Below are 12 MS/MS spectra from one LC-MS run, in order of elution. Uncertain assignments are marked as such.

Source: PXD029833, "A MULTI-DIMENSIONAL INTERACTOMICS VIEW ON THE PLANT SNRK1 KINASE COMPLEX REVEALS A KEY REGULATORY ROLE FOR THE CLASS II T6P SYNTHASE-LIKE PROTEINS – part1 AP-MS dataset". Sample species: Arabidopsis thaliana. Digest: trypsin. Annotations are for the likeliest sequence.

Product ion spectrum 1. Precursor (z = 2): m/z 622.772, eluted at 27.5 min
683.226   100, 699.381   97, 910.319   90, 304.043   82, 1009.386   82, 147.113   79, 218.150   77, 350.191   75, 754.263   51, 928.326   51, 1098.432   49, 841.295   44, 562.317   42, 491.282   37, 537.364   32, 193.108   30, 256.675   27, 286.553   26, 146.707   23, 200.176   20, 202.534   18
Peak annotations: 683.23 is b5, 699.38 is y7, 910.32 is b8-H2O, 304.04 is b2, 1009.39 is b9-H2O, 147.11 is y1, 218.15 is y2, 350.19 is y7 2+, 754.26 is b6, 928.33 is b8, 1098.43 is b10, 841.30 is b7, 562.32 is y6, 491.28 is y5
Sequence: C(pyrocam)C(cam)LEHASSVAK
Reliability: highly likely, 90%

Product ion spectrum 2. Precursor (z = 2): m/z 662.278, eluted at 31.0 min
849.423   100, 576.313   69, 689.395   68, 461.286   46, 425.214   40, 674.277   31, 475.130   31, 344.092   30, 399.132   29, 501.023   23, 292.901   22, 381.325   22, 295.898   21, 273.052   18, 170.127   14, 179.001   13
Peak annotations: 849.42 is y7, 576.31 is y5, 689.40 is y6, 461.29 is y4, 425.21 is y7 2+, 475.13 is b4, 344.09 is b3, 273.05 is b2
Sequence: C(pyrocam)EAMC(cam)IDGTKR
Reliability: more likely than not, 75%

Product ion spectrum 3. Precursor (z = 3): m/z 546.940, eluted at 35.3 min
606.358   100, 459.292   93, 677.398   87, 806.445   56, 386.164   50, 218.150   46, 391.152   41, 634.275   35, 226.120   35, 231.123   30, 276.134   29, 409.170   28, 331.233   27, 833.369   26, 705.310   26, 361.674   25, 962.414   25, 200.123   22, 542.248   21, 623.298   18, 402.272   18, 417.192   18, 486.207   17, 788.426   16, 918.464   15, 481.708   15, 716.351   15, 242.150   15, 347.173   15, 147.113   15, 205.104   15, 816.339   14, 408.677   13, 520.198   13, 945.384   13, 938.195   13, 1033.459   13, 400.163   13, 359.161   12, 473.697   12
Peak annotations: 606.36 is y6, 459.29 is y5, 677.40 is y7, 806.45 is y8, 218.15 is y2, 391.15 is b3-H2O, 634.28 is b5, 226.12 is internal-PQ, 276.13 is internal-AFG, 409.17 is b3, 331.23 is y3, 833.37 is b7, 705.31 is b6, 962.41 is b8, 402.27 is y4, 417.19 is b7 2+, 788.43 is y8-H2O, 481.71 is b8 2+, 242.15 is internal-GAL, 347.17 is internal-AFGA, 147.11 is y1, 816.34 is b7-NH3, 408.68 is b7-NH3 2+, 945.38 is b8-NH3, 1033.46 is b9
Sequence: C(pyrocam)KHPQAQEAFGALAK
Reliability: more likely than not, 70%

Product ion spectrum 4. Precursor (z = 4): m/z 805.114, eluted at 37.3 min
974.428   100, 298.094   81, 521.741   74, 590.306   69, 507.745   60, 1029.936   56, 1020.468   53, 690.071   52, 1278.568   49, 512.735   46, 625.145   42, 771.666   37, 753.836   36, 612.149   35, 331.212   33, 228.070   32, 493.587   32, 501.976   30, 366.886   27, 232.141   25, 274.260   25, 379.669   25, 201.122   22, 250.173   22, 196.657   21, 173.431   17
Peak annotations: 974.43 is y17 2+, 298.09 is b2, 521.74 is b9 2+, 590.31 is y5, 1029.94 is y18-NH3 2+, 1020.47 is y9, 1278.57 is y11, 512.74 is b9-H2O 2+, 331.21 is y3, 232.14 is y2, 201.12 is internal-VT
Sequence: HC(cam)FGKPSEVVQSNTEHTEEDVTDQMVGR as its M+1 isotope
Reliability: highly likely, 90%

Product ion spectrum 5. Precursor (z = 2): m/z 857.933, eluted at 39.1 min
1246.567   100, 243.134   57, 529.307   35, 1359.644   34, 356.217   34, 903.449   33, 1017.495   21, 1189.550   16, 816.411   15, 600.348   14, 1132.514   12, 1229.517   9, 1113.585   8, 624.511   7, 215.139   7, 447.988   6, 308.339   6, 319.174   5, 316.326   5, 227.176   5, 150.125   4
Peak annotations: 1246.57 is y13, 243.13 is b2, 529.31 is y5, 1359.64 is y14, 356.22 is b3, 903.45 is y9, 1017.50 is y10, 1189.55 is y12, 816.41 is y8, 600.35 is y6, 1132.51 is y11, 1229.52 is y13-NH3, 215.14 is a2, 319.17 is y3, 227.18 is internal-IL
Sequence: LEILGGN(deam)NSSEAPLSGR
Reliability: almost certain, 98%

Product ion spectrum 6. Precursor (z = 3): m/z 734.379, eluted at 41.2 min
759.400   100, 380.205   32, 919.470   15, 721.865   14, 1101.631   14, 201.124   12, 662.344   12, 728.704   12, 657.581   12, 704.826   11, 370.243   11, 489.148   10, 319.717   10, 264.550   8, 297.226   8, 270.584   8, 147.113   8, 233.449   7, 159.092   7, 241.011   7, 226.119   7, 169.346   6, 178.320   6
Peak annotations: 759.40 is y7, 380.21 is y7 2+, 721.87 is b13 2+, 201.12 is y2-NH3, 662.34 is y6, 728.70 is precursor-NH3 3+, 370.24 is b3, 147.11 is y1, 159.09 is imm W
Sequence: KLQDGWLSN(deam)GDKVPPAEFAK
Reliability: about even, 60%

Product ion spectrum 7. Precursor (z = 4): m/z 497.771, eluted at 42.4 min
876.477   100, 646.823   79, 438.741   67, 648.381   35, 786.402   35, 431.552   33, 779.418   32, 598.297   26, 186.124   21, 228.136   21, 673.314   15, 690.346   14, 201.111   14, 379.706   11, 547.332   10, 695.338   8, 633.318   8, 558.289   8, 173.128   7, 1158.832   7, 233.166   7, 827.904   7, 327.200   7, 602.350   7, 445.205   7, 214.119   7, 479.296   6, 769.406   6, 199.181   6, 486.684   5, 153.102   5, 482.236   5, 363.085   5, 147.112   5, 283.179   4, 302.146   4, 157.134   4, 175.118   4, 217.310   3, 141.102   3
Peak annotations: 876.48 is y7, 438.74 is y7 2+, 648.38 is y5, 786.40 is b8, 779.42 is y6, 186.12 is internal-NV-CO, 673.31 is b7, 547.33 is y4, 633.32 is internal-PMTFR, 327.20 is internal-INV, 214.12 is internal-NV, 147.11 is y1
Sequence: LDKN(deam)GSGLINVPMTFRPK
Reliability: highly likely, 90%

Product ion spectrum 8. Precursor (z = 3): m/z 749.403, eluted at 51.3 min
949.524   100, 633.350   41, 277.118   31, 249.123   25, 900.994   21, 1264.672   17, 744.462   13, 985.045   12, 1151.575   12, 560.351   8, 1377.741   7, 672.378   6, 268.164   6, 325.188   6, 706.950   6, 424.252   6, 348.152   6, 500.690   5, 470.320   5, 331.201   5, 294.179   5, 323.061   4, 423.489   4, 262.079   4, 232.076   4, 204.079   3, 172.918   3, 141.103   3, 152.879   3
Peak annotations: 949.52 is y17 2+, 633.35 is y17 3+, 277.12 is b2, 249.12 is a2, 900.99 is y16 2+, 1264.67 is y11, 985.05 is y18 2+, 1151.58 is y10, 560.35 is y5, 1377.74 is y12, 325.19 is internal-PVQ, 424.25 is internal-PVQV, 348.15 is b3, 331.20 is y6 2+, 294.18 is internal-PPV
Sequence: FEAPPVQVLLTEEMTGSLRK as its M+1 isotope
Reliability: highly likely, 90%

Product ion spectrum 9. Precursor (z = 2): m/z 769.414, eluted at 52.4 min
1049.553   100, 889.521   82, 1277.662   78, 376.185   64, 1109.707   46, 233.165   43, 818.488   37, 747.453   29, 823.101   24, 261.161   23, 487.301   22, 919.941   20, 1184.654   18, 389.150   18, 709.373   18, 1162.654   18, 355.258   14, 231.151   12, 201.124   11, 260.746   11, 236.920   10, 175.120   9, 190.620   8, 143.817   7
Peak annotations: 1049.55 is y9, 889.52 is y8, 1277.66 is y11, 376.19 is b3, 233.17 is a2, 818.49 is y7, 747.45 is y6, 261.16 is b2, 487.30 is y4, 389.15 is internal-DLC(cam), 1162.65 is y10, 175.12 is y1
Sequence: FLDLC(cam)AAFLAQLR
Reliability: almost certain, 99%

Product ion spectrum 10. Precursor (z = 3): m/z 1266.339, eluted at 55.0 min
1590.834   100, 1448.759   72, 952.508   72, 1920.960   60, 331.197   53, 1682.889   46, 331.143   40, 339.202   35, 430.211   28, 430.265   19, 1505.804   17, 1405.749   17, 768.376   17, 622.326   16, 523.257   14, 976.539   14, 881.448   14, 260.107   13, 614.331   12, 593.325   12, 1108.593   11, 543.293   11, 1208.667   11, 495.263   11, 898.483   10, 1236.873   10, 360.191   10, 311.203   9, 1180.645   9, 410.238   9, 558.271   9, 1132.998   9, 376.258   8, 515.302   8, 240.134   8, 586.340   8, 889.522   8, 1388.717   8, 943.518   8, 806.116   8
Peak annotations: 1590.83 is y29 2+, 1448.76 is y26 2+, 952.51 is y8, 1920.96 is y17, 331.20 is y3, 1682.89 is b31 2+, 331.14 is b3, 430.21 is b4, 430.27 is y4, 1505.80 is b15-NH3, 768.38 is b8-NH3, 622.33 is internal-PYVYV, 523.26 is internal-PYVY, 881.45 is b9-NH3, 260.11 is internal-C(cam)V, 614.33 is b6, 593.33 is y5, 1108.59 is y10, 543.29 is b5, 898.48 is b9, 360.19 is internal-VPY, 515.30 is a5, 586.34 is a6
Sequence: GLC(cam)VIAGNISPIDVITHLPILC(cam)EEAGVPYVYVPSK as its M+3 isotope
Reliability: highly likely, 90%

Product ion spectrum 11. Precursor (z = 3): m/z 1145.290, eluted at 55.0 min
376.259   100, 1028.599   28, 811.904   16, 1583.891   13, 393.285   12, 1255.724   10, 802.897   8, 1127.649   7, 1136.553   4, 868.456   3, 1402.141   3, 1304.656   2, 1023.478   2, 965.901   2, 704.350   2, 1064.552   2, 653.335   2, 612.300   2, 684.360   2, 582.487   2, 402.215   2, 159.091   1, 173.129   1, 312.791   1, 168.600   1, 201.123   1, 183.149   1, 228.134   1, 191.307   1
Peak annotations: 1028.60 is y10, 811.90 is b16 2+, 1583.89 is y16, 1255.72 is y12, 802.90 is b16-H2O 2+, 1127.65 is y11, 1136.55 is b11, 868.46 is b17 2+, 1304.66 is b13-H2O, 1023.48 is b10, 612.30 is b12 2+, 173.13 is y3 2+, 201.12 is internal-LS, 228.13 is internal-QV
Sequence: EGSDIHVDAVLSVTQAILGGTIQVPTLTGDVVVK as its M+2 isotope
Reliability: highly likely, 90%

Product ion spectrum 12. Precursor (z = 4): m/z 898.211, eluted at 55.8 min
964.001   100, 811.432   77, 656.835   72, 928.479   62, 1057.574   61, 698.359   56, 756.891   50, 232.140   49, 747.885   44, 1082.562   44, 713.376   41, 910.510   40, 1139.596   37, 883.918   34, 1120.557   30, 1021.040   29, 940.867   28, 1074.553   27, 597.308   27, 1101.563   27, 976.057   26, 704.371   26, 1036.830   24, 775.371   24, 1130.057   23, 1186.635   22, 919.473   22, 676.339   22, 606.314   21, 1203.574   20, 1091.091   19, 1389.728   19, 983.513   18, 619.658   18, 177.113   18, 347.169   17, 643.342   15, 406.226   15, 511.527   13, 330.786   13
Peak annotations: 964.00 is b17 2+, 811.43 is y7, 656.84 is b11 2+, 928.48 is b16 2+, 1057.57 is y9, 698.36 is y6, 756.89 is b13 2+, 232.14 is y2, 747.89 is b13-H2O 2+, 713.38 is b12 2+, 910.51 is y8, 1120.56 is b20-NH3 2+, 1074.55 is b9, 597.31 is y5, 704.37 is b12-H2O 2+, 775.37 is y13 2+, 919.47 is b16-H2O 2+, 606.31 is b10 2+, 1389.73 is y12, 347.17 is y3, 406.23 is y7 2+
Sequence: RKGEDLFVEHTLSLTEALC(cam)GFQFVLTHLDGR as its M+1 isotope
Reliability: almost certain, 99%